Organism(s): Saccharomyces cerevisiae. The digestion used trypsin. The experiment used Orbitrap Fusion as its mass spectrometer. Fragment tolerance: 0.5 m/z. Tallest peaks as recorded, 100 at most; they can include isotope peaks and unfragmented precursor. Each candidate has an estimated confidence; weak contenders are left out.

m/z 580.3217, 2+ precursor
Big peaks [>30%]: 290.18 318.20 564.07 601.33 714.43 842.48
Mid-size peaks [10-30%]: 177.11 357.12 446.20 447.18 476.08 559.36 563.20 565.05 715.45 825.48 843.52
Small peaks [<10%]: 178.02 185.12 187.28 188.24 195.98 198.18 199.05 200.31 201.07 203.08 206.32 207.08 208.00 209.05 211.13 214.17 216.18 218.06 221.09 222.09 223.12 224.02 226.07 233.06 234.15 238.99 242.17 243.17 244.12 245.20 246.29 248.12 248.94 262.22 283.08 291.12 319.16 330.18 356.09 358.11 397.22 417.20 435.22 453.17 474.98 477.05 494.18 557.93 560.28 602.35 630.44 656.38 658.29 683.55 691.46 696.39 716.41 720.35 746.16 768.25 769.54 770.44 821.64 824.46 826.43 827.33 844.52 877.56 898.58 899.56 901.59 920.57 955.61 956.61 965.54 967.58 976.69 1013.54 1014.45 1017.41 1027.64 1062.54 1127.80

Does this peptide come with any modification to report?
Yes. On the peptide: carbamidomethylation on the N-terminus.

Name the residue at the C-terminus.
The residue is lysine (K).

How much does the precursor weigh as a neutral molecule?
1158.629 Da, i.e. (m/z − 1.00728) × 2.

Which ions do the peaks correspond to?
y2 +DK 262.22
y5 +PIE 601.33
y6 +L 714.43
y7 +Q 842.48
y8 +L 955.61
b2 +(+57.02)-FL 318.20
b3 +Q 446.20
b4 +L 559.36
b7 +PIE 898.58
y2-NH3 245.20
y7-H2O 824.46
y7-NH3 825.48
a1 177.11
a2 290.18
b3 13C 447.18
b4 13C 560.28
y5 13C 602.35
y6 13C 715.45
y7-NH3 13C 826.43
y7 13C 843.52
b7 13C 899.56
y8 13C 956.61

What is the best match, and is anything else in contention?
(+57.02)-FLQLPIEDK
Conf.: fairly high

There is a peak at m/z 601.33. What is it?
It is y5 at m/z 601.33: the last 5 residues (PIEDK), charge 1+.

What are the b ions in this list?
b2, b3, b4 and b7.

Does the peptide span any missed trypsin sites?
Missed cleavages: none.